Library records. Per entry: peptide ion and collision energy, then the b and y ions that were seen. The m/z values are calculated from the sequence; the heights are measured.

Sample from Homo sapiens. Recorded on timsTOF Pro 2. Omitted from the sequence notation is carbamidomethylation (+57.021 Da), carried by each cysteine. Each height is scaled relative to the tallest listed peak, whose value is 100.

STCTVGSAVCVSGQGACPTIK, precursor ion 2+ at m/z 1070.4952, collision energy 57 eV
361.245 35 "y3";
450.165 31 "b4";
458.297 43 "y4";
606.255 17 "b6";
618.328 100 "y5";
689.365 24 "y6";
693.287 31 "b7";
746.387 34 "y7";
764.324 19 "b8";
863.393 36 "b9";
931.467 36 "y9";
1018.499 27 "y10";
1117.567 20 "y11";
1277.598 23 "y12";
1376.666 32 "y13";
1447.703 11 "y14";
1591.757 19 "y16"

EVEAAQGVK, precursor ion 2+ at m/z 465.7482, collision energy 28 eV
303.203 61 "y3";
431.261 100 "y4";
500.235 66 "b5";
502.298 71 "y5";
573.336 34 "y6";
702.378 35 "y7";
801.446 22 "y8"

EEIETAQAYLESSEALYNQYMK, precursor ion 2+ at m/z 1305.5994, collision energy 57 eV
501.219 78 "b4";
569.275 69 "y4";
602.267 49 "b5";
673.304 60 "b6";
683.318 39 "y5";
801.362 54 "b7";
846.381 34 "y6";
872.400 28 "b8";
959.466 35 "y7";
1030.503 100 "y8";
1035.463 34 "b9";
1148.547 44 "b10";
1159.545 31 "y9";
1246.577 40 "y10";
1333.609 55 "y11";
1451.654 22 "b13";
1575.736 11 "y13"

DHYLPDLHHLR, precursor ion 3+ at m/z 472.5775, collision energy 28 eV
253.093 21 "b2";
395.720 31 "y6²⁺";
416.156 29 "b3";
425.262 34 "y3";
444.246 100 "y7²⁺";
529.241 25 "b4";
562.321 20 "y4";
626.293 13 "b5";
675.405 54 "y5";
741.320 9 "b6";
790.432 40 "y6";
887.485 22 "y7"

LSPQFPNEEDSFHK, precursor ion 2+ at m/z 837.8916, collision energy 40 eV
284.172 66 "y2";
426.235 68 "b4";
518.272 46 "y4";
573.303 28 "b5";
670.356 43 "b6";
762.342 26 "y6";
891.384 32 "y7";
1102.480 100 "y9";
1249.548 39 "y10"

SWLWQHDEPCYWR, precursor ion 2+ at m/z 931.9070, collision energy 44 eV
274.119 44 "b2";
387.203 65 "b3";
524.262 60 "y3";
573.282 54 "b4";
684.292 29 "y4";
701.341 32 "b5";
781.345 100 "y5";
838.399 36 "b6";
910.388 62 "y6";
953.426 23 "b7";
1025.415 33 "y7";
1162.474 26 "y8";
1179.522 63 "b9";
1290.532 27 "y9";
1339.552 11 "b10";
1476.611 37 "y10"

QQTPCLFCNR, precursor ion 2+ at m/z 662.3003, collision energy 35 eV
358.172 39 "b3";
449.193 27 "y3";
596.261 50 "y4";
709.345 33 "y5";
869.376 34 "y6";
875.408 21 "b7";
966.428 100 "y7";
1067.476 49 "y8";
1195.535 20 "y9"